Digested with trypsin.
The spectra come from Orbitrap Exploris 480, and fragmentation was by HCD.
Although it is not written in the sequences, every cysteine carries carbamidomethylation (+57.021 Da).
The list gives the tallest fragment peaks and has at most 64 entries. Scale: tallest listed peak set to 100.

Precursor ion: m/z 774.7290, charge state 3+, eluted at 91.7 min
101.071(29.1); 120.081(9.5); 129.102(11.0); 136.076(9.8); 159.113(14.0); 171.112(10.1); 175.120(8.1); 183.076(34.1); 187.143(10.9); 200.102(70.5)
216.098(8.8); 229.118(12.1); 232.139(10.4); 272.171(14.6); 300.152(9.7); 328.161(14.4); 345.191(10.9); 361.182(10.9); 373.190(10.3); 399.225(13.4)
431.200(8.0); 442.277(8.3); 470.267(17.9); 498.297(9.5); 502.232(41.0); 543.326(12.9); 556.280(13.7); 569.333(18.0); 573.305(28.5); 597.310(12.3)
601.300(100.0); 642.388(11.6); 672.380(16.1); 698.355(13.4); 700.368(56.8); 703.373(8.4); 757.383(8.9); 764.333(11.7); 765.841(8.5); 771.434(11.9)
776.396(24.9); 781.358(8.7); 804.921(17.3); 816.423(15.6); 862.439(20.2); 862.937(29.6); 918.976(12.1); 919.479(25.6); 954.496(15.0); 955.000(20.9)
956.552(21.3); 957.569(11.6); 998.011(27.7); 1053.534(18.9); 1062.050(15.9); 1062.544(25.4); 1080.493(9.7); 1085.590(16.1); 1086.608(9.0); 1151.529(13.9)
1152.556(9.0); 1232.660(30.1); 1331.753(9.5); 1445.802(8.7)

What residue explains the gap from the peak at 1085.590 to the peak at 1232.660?
The step is 147.070; phenylalanine (F) has residue mass 147.068 and matches it.

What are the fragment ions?
175.120 y1
272.171 y2
442.277 y4
543.326 y5
642.388 y6
771.434 y7
956.552 y9
1085.590 y10
1232.660 y11
804.921 y14++
862.439 y15++
918.976 y16++
954.496 y17++
998.011 y18++
1062.050 y19++
200.102 b2
328.161 b3
470.267 y9-NH3++
1053.534 y19-NH3++
183.076 b2-NH3
300.152 internal AID
101.071 immonium Q
120.081 immonium F
136.076 immonium Y
862.937 y15++ iso1
919.479 y16++ iso1
955.000 y17++ iso1
1062.544 y19++ iso1

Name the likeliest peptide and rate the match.
AQQSAIDYNVFEGKEVTGLPR - high, 99%

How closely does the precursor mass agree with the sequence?
Since the calculated m/z is 774.7290, the error works out to 0.0 ppm.

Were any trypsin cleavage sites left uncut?
No cut occurred after K14, so the count is 1.

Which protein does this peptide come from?
D-hydantoinase/dihydropyrimidinase (dht, Q1MCX3, Rhizobium johnstonii), residues 405 to 425 (other genes whose proteins hold it: 7).

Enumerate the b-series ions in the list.
b2 and b3.